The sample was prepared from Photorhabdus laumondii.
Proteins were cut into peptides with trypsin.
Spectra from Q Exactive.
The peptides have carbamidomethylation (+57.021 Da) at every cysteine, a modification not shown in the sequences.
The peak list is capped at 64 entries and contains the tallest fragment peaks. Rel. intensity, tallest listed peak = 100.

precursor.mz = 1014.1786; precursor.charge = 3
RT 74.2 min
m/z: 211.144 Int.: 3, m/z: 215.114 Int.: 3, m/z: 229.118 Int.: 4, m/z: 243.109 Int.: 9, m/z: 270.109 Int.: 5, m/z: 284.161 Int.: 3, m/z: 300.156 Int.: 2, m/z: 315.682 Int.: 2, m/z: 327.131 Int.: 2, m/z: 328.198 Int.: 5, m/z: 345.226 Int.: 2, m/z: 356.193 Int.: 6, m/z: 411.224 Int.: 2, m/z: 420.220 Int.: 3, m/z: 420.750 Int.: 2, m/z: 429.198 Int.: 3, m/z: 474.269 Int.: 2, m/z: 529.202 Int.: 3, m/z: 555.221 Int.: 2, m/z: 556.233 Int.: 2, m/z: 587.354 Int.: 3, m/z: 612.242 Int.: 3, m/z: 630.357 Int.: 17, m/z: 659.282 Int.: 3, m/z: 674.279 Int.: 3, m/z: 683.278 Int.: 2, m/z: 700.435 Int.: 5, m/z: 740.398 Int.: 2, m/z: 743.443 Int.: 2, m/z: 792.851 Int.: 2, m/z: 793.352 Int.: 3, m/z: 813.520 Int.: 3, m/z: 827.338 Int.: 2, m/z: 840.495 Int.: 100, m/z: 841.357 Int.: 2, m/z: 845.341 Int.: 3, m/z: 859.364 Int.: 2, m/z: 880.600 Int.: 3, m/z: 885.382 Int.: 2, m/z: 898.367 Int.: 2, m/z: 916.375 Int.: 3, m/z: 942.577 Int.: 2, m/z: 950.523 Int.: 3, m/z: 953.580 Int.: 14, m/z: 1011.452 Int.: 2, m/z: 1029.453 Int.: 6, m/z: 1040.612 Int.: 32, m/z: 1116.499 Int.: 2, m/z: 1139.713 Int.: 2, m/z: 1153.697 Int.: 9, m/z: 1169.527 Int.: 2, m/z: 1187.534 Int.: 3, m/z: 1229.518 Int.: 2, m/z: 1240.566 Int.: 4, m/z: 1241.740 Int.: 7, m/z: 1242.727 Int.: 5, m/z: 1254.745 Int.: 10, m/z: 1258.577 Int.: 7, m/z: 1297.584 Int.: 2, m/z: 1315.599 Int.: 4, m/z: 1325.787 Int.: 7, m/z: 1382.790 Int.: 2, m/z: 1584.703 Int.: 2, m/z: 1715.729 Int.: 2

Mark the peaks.
LP internal = 211.144 | y2-NH3 = 215.114 | IN(+0.98) internal = 229.118 | b4 = 243.109 | GPD internal = 270.109 | AIN(+0.98) internal = 300.156 | y6²⁺ = 315.682 | GPDG internal = 327.131 | a5 = 328.198 | b5 = 356.193 | y4 = 420.220 | y8²⁺ = 420.750 | y6 = 630.357 | b8 = 659.282 | y7 = 743.443 | b10-H2O = 827.338 | y8 = 840.495 | b10 = 845.341 | b11-H2O = 898.367 | y9 = 953.580 | b12-H2O = 1011.452 | y10 = 1040.612 | b13 = 1116.499 | y11 = 1153.697 | b14-H2O = 1169.527 | b14 = 1187.534 | b15-H2O = 1240.566 | y12 = 1254.745 | b15 = 1258.577 | b16-H2O = 1297.584 | b16 = 1315.599 | y13 = 1325.787 | b19 = 1584.703 | b20 = 1715.729

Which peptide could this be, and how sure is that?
{"GGGAIN(+0.98)GMGEALSAAGPDGMATLSLPLPLSTGR": 0.95}

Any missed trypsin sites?
None present.

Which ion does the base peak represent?
The annotation at m/z 840.495 is y8, which stands for the last 8 residues (PLPLSTGR), charge 1+.

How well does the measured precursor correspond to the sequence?
Since the calculated m/z is 1014.1741, the error works out to +4.4 ppm.